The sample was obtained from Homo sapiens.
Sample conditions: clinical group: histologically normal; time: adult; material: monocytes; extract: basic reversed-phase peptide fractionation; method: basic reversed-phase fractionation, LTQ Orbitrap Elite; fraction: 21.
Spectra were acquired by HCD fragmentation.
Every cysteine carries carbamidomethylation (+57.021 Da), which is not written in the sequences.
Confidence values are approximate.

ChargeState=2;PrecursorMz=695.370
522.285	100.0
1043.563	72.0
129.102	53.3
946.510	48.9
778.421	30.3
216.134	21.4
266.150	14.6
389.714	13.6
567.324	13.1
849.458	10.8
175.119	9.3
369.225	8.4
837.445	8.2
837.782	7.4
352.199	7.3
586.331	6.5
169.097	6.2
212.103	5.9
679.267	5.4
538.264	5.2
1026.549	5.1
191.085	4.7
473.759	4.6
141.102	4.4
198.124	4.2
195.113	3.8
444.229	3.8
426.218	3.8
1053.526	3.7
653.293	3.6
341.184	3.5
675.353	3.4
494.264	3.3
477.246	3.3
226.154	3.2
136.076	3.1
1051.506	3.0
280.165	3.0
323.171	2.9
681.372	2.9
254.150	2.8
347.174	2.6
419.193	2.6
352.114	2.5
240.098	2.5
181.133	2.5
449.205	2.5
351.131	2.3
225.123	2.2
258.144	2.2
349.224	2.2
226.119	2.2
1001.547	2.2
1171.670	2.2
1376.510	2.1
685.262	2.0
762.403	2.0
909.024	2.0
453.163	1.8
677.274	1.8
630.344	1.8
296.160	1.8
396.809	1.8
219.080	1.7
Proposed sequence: MSKPPAPNPTPPR 99%
Modifications: none; Calculated monoisotopic mass: 1388.7235 Da; Cleavages seen: 9 of 12; Residues the ladder does not order: M1-S2, P9-T10
Ion assignments:
int(PA-CO) 141.102
int(PA) 169.097
y1 175.119
a2 191.085
int(PP) 195.113
int(SK-H2O) 198.124
int(PN) 212.103
int(SK) 216.134
b2 219.080
int(KP) 226.154
int(PPA) 266.150
int(PTP) 296.160
y6^2 341.184
b3 347.174
y3-NH3 352.199
y3 369.225
y7^2 389.714
b4-H2O 426.218
b4 444.229
y9^2 473.759
int(PPAPN) 477.246
y10^2 522.285
y5 567.324
y11^2 586.331
y6 681.372
y7 778.421
y8 849.458
y9 946.510
y10 1043.563